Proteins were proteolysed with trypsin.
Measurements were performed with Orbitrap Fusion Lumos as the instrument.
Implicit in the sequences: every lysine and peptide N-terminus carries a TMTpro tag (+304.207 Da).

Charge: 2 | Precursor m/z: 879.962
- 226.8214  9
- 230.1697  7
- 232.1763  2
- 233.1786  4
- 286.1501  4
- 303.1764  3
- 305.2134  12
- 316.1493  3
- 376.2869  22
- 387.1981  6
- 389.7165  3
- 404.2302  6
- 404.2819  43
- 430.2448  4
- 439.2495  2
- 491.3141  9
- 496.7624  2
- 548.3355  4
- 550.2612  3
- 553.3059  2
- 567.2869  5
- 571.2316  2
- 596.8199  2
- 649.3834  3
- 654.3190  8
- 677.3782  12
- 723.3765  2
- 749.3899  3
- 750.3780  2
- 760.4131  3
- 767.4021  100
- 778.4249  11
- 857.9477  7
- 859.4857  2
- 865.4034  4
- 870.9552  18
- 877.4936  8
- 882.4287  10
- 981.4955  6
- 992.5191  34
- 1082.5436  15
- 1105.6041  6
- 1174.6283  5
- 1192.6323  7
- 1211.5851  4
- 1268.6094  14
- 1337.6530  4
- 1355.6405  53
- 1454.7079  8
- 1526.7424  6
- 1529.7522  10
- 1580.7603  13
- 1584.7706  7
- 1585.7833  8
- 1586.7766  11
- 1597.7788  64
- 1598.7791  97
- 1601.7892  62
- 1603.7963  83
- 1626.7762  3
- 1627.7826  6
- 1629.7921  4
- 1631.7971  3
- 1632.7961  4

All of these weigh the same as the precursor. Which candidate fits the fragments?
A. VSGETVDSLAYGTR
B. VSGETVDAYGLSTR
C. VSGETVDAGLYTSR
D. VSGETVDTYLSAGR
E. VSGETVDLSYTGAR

Answer: E
Tally of matched b and y ions: 16 for A, 14 for B, 14 for C, 15 for D and 19 for E.

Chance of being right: 99%
Peaks accounted for:
| m/z | ion |
|---|---|
| 303.18 | y3 |
| 567.29 | y5 |
| 654.32 | y6 |
| 767.40 | y7 |
| 882.43 | y8 |
| 981.50 | y9 |
| 1082.54 | y10 |
| 1211.59 | y11 |
| 1268.61 | y12 |
| 1355.64 | y13 |
| 404.28 | b1 |
| 491.31 | b2 |
| 548.34 | b3 |
| 677.38 | b4 |
| 778.42 | b5 |
| 877.49 | b6 |
| 992.52 | b7 |
| 1105.60 | b8 |
| 1192.63 | b9 |
| 286.15 | y3-NH3 |
| 387.20 | y4-NH3 |
| 550.26 | y5-NH3 |
| 749.39 | y7-H2O |
| 750.38 | y7-NH3 |
| 865.40 | y8-NH3 |
| 760.41 | b5-H2O |
| 859.49 | b6-H2O |
| 1174.63 | b9-H2O |
| 376.29 | a1 |
| 649.38 | a4 |
| 870.96 | precursor-H2O^2+ |
| 316.15 | int. TVD |
| 305.21 | tag ion |